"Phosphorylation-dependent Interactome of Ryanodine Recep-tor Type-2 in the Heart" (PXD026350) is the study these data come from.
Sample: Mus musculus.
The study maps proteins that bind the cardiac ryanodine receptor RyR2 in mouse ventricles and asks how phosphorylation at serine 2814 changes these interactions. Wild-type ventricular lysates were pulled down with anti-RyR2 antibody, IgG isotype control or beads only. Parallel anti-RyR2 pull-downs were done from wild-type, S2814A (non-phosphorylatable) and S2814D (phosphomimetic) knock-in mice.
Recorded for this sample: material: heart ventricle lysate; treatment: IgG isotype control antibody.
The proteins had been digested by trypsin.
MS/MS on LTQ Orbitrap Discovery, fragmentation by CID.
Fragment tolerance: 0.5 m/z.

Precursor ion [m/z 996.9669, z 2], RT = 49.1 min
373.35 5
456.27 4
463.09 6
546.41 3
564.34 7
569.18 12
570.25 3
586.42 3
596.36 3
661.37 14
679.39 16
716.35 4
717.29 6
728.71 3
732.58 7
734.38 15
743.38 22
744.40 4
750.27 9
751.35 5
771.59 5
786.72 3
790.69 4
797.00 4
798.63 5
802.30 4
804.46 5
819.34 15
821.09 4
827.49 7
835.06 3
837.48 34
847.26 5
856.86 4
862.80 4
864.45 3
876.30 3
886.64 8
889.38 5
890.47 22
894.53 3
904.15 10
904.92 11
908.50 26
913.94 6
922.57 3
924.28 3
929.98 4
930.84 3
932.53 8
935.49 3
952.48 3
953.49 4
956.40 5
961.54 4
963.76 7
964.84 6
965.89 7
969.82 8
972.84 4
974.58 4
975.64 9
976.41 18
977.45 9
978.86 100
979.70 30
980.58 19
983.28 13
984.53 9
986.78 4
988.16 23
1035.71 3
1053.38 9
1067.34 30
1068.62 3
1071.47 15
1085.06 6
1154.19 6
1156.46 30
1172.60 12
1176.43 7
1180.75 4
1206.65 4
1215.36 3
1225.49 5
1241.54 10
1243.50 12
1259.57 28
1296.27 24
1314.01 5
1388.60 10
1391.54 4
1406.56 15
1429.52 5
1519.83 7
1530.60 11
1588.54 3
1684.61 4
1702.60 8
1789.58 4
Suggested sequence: [Carbamidomethyl]-LMATLFSTYASADTGDSGK (likely, 65%)
Ions assigned: 373.35 (b3); 456.27 (b4-H2O); 463.09 (y5); 564.34 (y6); 569.18 (b5-H2O); 570.25 (b5-H2O+i); 661.37 (y7-H2O); 679.39 (y7); 716.35 (b6-H2O); 734.38 (b6); 750.27 (y8); 751.35 (y8+i); 819.34 (y9-H2O); 837.48 (y9); 890.47 (y10-H2O); 894.53 (a8); 908.50 (y10); 922.57 (b8); 988.16 (parent-H2O²⁺); 1053.38 (y11-H2O); 1067.34 (b9-H2O); 1071.47 (y11); 1156.46 (b10); 1172.60 (y12); 1225.49 (b11-H2O); 1241.54 (y13-H2O); 1243.50 (b11); 1259.57 (y13); 1388.60 (y14-H2O); 1406.56 (y14); 1519.83 (y15); 1530.60 (b14)